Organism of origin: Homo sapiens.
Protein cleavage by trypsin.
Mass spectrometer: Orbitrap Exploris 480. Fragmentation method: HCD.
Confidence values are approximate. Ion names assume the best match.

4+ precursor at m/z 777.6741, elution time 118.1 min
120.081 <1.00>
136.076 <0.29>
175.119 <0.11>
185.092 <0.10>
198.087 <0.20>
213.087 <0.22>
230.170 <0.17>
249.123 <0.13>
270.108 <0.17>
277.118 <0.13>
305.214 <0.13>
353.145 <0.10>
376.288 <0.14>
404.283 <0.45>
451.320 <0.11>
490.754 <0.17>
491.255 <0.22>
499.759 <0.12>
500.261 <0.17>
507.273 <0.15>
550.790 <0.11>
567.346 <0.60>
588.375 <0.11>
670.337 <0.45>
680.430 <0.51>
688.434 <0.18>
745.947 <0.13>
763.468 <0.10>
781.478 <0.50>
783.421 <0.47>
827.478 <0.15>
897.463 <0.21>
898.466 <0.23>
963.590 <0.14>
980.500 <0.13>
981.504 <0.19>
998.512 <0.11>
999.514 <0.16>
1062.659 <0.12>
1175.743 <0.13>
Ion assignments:
136.076  Imm-Y
175.119  y1
185.092  int. PD-CO
213.087  int. PD
270.108  int. PDG
305.214  tag ion
376.288  a1
404.283  b1
567.346  b2
588.375  y7++
680.430  b3
688.434  y9++
745.947  y10++
763.468  b4-H2O
781.478  b4
827.478  y11++
963.590  y5
1062.659  y6
1175.743  y7
Peptide candidates:
1. [TMTpro]-VYLTPDGTSSEYDSILVEINK[TMTpro]R, probability 99%
Mods: a TMTpro tag on the N-terminus and a TMTpro tag on K21; Share of listed intensity explained: 47%; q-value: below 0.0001; Protein match: Plexin-B2 (PLXNB2, O15031); Protein positions: 418-439; Organism: Homo sapiens; Observed mass: 3106.667 Da; Order taken from the database: P5-E11, S14-I15, E18-K21